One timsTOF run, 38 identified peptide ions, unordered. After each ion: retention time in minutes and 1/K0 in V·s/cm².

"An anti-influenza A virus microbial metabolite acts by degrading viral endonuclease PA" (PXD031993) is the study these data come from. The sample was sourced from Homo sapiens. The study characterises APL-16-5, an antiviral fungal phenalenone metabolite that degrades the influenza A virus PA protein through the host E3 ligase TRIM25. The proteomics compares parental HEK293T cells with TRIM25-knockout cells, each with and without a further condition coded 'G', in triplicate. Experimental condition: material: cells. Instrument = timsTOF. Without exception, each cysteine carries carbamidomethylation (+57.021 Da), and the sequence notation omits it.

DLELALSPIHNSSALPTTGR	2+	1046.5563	62.2	1.237
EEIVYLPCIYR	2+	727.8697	68.3	1.007
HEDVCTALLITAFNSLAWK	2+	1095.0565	89.4	1.242
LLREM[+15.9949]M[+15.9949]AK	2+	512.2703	31.9	0.848
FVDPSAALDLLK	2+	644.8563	79.6	0.967
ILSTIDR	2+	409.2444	20.4	0.788
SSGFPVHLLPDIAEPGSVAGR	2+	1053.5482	70.8	1.203
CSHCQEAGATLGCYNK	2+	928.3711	14.1	1.109
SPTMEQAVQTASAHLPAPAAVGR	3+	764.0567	57.9	0.980
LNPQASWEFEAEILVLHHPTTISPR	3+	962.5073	78.6	1.122
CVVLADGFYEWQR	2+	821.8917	67.6	1.073
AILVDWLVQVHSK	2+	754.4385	72.5	1.092
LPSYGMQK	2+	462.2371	22.1	0.815
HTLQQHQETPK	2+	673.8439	6.6	0.965
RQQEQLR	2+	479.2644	6.7	0.828
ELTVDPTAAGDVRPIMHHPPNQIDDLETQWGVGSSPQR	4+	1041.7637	61.5	1.058
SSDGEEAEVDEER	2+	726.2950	10.4	0.955
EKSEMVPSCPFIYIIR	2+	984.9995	72.1	1.184
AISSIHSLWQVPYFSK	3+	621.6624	71.7	0.832
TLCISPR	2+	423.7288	23.1	0.814
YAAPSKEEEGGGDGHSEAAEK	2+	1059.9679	7.5	1.156
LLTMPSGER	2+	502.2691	30.4	0.840
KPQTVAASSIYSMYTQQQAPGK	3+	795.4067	43.9	0.957
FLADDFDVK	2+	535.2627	50.3	0.864
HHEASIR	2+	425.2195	3.8	0.790
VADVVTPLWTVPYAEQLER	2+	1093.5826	82.6	1.278
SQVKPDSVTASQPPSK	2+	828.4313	10.7	1.073
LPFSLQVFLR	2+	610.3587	85.3	0.917
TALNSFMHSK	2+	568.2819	27.1	0.915
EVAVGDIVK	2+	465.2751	58.3	0.804
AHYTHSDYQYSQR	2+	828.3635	7.8	1.076
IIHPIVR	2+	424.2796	17.9	0.849
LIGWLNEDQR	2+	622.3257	52.4	0.944
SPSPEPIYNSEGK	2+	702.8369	21.2	0.972
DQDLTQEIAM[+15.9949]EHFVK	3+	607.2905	49.9	0.864
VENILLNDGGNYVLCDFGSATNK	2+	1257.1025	76.8	1.336
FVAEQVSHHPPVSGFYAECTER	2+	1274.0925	38.3	1.319
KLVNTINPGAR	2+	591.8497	16.8	0.925